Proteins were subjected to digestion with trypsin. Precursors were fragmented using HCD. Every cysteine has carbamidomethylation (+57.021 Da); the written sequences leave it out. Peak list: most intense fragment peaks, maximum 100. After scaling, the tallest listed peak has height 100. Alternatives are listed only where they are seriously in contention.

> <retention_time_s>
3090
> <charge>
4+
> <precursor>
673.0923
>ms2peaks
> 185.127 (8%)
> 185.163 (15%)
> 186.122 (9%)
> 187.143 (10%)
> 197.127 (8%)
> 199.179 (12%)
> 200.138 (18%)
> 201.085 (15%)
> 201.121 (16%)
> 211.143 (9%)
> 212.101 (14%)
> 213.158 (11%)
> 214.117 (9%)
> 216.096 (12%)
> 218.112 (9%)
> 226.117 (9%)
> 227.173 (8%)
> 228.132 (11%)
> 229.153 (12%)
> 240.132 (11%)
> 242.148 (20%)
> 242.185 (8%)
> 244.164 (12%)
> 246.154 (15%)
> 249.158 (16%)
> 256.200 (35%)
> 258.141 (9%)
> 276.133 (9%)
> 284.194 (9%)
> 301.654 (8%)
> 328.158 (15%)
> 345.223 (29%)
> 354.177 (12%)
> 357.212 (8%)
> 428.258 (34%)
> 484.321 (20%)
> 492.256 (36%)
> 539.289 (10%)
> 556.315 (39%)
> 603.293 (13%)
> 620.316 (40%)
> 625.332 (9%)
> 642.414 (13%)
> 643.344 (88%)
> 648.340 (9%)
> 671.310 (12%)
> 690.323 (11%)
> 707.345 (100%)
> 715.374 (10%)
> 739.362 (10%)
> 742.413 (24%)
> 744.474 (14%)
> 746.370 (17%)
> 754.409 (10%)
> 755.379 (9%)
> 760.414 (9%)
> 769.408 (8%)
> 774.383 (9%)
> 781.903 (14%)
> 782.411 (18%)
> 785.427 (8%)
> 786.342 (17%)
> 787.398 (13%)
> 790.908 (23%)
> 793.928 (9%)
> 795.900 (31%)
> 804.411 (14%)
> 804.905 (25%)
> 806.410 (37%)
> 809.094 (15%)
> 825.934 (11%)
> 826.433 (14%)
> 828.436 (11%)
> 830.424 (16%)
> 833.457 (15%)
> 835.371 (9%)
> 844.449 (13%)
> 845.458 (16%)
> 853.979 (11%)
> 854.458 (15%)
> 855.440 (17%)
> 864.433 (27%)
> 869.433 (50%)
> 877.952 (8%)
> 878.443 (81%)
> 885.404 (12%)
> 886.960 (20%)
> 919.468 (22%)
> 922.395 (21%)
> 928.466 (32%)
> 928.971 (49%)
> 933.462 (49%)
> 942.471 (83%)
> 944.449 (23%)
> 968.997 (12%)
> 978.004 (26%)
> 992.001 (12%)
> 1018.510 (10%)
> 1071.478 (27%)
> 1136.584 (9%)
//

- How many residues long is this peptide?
  The peptide has 23 residues.

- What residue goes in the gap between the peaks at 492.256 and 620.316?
  Gap of 128.060 observed, consistent with residue mass 128.059 for glutamine (Q).

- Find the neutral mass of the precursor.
  2688.340 Da [(m/z − 1.00728) × 4].

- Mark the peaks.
  b2 at 201.085, y2 at 246.154, y3 at 345.223, y6²⁺ at 354.177, y4-CH4SO at 428.258, y4 at 492.256, y5-CH4SO at 556.315, y5-NH3 at 603.293, y5 at 620.316, y6-CH4SO at 643.344, y6-NH3 at 690.323, y6 at 707.345, y7-CH4SO at 742.413, b13-H2O²⁺ at 746.370, b13²⁺ at 755.379, b14-H2O²⁺ at 795.900, b14²⁺ at 804.905, y7 at 806.410, y14²⁺ at 825.934, y14²⁺+i at 826.433, y21³⁺ at 830.424, b7-H2O at 835.371, b15-H2O²⁺ at 869.433, b15²⁺ at 878.443, b8-H2O at 922.395, b16-H2O²⁺ at 933.462, b16²⁺ at 942.471, b17²⁺ at 992.001

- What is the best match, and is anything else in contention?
  #1 EAFDRSFSVNLRSVFQVSQM[+15.9949]VAR (prob. 99%)

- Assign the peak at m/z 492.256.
  Peak m/z 492.256 -> y4: the last 4 residues (MVAR), charge 1+.

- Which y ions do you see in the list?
  y2, y3, y4, y5, y6, y7, y14 and y21.